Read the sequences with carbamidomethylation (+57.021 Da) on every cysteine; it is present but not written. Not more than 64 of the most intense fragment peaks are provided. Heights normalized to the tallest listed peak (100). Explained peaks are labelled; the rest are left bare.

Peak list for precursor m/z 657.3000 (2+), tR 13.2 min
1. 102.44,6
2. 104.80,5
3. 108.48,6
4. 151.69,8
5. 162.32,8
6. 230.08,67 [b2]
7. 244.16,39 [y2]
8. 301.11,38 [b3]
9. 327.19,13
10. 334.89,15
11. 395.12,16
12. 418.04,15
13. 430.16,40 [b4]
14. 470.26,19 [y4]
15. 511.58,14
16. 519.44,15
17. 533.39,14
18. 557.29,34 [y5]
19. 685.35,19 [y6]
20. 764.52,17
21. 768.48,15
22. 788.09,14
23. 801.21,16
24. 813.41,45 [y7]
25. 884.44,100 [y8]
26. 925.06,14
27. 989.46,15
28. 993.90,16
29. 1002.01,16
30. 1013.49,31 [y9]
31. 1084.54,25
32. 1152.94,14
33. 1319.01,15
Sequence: DNAEAQQSPEPK
Match confidence: secure, 99%
Runners-up: none
Calculated monoisotopic mass: 1312.5895 Da
Error: -3.1 ppm
Share of listed intensity explained: 58%
Backbone bonds with an ion: 8 of 11
Neutral mass: 1312.585 Da
Residues whose order the peaks leave open: D1-N2, P9-E10, P11-K12

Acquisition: Sample conditions: run type: standard. Fragmentation technique: HCD. Source: synthetic peptides.